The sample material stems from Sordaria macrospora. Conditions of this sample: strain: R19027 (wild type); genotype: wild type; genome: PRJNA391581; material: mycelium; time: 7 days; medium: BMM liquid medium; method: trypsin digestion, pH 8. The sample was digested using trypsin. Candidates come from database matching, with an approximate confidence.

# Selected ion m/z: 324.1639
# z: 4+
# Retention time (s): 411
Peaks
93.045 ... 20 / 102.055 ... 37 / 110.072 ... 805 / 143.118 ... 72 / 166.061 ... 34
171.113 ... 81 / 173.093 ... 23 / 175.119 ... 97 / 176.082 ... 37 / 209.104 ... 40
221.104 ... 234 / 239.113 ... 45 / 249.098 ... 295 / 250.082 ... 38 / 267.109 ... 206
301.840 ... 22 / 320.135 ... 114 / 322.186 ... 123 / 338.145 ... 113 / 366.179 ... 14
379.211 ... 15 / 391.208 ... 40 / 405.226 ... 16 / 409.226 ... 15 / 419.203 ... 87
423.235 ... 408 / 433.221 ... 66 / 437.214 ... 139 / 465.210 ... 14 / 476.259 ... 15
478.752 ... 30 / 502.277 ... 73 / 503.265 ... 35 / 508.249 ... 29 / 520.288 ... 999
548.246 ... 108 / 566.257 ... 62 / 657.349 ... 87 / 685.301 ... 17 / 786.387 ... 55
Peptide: AEHAVEHPTFR, high, 99%
Mods: none
Formula: C57H84N18O17
Monoisotopic mass: 1292.6262 Da
Protein: Cytochrome P450 (SMACR_05258, A0A8S8ZUG8)
Annotation: 102.055 [immonium E], 110.072 [immonium H], 143.118 [int(AV-CO)], 171.113 [int(AV)], 173.093 [a2], 175.119 [y1], 209.104 [int(HA)], 239.113 [int(EH-CO)], 249.098 [int(EH-H2O)], 267.109 [int(EH)], 320.135 [b3-H2O], 322.186 [y2], 338.145 [b3], 366.179 [int(VEH)], 405.226 [y3-H2O], 423.235 [y3], 437.214 [int(EHAV)], 465.210 [int(EHPT)], 478.752 [y8(2+)], 502.277 [y4-H2O], 503.265 [y4-NH3], 508.249 [b5], 520.288 [y4], 657.349 [y5], 786.387 [y6]